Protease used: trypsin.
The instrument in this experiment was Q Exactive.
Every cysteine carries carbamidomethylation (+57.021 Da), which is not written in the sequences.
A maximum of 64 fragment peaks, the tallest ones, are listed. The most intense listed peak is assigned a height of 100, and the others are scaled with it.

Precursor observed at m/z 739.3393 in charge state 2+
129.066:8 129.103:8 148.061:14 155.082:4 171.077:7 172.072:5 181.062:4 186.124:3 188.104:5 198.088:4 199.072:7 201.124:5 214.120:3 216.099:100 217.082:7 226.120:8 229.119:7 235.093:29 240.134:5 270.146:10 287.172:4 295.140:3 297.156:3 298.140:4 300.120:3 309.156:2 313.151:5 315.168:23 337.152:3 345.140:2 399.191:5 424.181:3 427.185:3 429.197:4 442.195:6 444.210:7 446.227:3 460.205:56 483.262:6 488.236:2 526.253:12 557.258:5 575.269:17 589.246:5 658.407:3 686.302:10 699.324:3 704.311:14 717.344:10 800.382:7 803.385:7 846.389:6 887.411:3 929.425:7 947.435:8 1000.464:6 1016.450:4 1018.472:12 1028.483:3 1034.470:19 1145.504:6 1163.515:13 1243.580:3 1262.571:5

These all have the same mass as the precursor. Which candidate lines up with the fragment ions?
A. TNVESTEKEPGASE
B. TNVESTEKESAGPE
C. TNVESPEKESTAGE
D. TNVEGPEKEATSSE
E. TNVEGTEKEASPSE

Option A: TNVESTEKEPGASE.

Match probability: 99%
Peak assignments: 129.066 [int(GA)]; 148.061 [y1]; 155.082 [int(PG)]; 186.124 [int(NV-CO)]; 188.104 [a2]; 198.088 [b2-H2O]; 199.072 [b2-NH3]; 201.124 [int(VE-CO)]; 214.120 [int(NV)]; 216.099 [b2]; 217.082 [y2-H2O]; 226.120 [int(PGA)]; 229.119 [int(VE)]; 235.093 [y2]; 287.172 [a3]; 297.156 [b3-H2O]; 298.140 [b3-NH3]; 313.151 [int(PGAS)]; 315.168 [b3]; 345.140 [y4-H2O]; 427.185 [b4-NH3]; 442.195 [y5-H2O]; 444.210 [b4]; 446.227 [int(STEK)]; 460.205 [y5]; 488.236 [int(TEKE)]; 589.246 [y6]; 717.344 [y7]; 846.389 [y8]; 929.425 [y9-H2O]; 947.435 [y9]; 1000.464 [b9-H2O]; 1016.450 [y10-H2O]; 1018.472 [b9]; 1034.470 [y10]; 1145.504 [y11-H2O]; 1163.515 [y11]; 1243.580 [b12]; 1262.571 [y12]